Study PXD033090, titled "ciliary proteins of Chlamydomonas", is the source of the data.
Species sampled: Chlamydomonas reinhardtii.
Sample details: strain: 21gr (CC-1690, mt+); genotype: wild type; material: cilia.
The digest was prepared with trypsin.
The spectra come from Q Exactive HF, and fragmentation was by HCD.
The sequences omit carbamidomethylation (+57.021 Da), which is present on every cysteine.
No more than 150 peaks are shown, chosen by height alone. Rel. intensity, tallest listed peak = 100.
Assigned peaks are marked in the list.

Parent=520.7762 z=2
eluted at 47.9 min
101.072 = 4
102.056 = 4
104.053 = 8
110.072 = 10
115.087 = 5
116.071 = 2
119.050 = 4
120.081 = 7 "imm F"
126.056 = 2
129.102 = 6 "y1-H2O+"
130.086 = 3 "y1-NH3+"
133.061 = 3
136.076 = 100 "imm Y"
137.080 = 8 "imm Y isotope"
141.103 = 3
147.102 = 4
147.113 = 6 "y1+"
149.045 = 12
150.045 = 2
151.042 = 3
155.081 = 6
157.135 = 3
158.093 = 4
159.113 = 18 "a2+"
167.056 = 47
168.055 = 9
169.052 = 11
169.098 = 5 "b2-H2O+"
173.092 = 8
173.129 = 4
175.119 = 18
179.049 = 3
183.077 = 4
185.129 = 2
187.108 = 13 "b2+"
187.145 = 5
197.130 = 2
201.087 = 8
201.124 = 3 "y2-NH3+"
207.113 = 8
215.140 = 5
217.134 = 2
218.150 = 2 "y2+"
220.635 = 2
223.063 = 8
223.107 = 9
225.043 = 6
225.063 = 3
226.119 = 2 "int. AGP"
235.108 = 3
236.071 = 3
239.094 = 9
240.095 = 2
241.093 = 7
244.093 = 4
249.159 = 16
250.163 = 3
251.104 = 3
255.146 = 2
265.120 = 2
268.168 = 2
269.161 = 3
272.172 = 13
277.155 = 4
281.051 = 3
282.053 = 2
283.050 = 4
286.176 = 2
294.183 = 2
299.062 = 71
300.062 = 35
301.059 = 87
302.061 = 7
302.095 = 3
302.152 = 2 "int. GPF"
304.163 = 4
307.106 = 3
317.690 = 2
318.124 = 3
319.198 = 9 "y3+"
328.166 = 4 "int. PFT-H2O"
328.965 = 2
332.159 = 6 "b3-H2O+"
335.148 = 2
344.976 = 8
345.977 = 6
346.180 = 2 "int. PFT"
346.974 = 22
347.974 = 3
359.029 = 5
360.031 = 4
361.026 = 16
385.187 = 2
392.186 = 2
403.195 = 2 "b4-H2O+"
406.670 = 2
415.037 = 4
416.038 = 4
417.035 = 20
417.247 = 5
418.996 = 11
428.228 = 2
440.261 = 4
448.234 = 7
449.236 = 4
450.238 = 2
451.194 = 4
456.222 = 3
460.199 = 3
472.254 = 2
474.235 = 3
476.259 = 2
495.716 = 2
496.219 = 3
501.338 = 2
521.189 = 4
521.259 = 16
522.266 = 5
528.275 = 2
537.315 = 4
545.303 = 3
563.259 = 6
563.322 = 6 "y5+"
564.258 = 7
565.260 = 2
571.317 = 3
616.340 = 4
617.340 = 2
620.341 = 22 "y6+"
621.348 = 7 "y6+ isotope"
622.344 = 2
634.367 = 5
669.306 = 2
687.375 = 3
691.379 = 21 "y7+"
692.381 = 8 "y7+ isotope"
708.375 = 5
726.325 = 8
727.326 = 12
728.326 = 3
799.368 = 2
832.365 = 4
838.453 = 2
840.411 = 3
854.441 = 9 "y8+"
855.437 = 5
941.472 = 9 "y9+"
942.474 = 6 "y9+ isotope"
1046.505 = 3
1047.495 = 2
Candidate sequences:
* VSYAGPFTAK: 0.98
Modified residues: none
Molecular formula: C49H73N11O14
Theoretical neutral mass: 1039.5338 Da
Precursor mass error: +3.8 ppm
Cleavages seen: 8 of 9
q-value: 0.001
Cleavage: one end was not made by the enzyme
Order not fixed by the main ion series: P6-F7